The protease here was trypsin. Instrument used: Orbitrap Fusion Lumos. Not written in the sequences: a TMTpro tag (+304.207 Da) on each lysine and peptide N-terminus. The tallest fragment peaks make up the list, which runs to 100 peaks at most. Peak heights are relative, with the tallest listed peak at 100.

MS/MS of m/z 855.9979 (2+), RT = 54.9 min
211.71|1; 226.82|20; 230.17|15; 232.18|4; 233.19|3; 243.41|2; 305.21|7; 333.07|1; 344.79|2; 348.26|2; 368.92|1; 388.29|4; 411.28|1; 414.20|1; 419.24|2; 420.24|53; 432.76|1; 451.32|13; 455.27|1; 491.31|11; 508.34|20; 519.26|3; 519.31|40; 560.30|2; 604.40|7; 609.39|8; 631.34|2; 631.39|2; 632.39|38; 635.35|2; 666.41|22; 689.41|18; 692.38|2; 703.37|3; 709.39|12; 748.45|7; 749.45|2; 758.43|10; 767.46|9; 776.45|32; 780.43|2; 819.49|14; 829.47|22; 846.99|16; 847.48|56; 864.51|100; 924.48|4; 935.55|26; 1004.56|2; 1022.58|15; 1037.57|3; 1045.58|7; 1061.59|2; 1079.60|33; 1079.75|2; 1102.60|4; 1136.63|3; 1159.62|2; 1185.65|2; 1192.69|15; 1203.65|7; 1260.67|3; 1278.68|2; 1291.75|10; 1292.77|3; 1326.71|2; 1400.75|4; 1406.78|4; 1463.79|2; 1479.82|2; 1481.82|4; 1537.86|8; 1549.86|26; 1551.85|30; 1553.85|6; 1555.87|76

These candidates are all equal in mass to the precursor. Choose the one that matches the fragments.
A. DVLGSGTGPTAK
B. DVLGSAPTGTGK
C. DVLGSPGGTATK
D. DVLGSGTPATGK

The answer is B. b and y ions matched to peaks: 12 for A, 22 for B, 13 for C and 16 for D.

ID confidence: 99%
Fragment annotation: 451.32 is y1 | 508.34 is y2 | 609.39 is y3 | 666.41 is y4 | 767.46 is y5 | 864.51 is y6 | 432.76 is y6²⁺ | 935.55 is y7 | 1022.58 is y8 | 1079.60 is y9 | 1192.69 is y10 | 1291.75 is y11 | 420.24 is b1 | 519.31 is b2 | 632.39 is b3 | 689.41 is b4 | 776.45 is b5 | 847.48 is b6 | 1045.58 is b8 | 1102.60 is b9 | 1203.65 is b10 | 1260.67 is b11 | 749.45 is y5-H2O | 1061.59 is y9-H2O | 758.43 is b5-H2O | 829.47 is b6-H2O | 1185.65 is b10-H2O | 491.31 is a2 | 604.40 is a3 | 748.45 is a5 | 819.49 is a6 | 846.99 is parent-H2O²⁺ | 414.20 is PTGTG internal | 305.21 is cleaved tag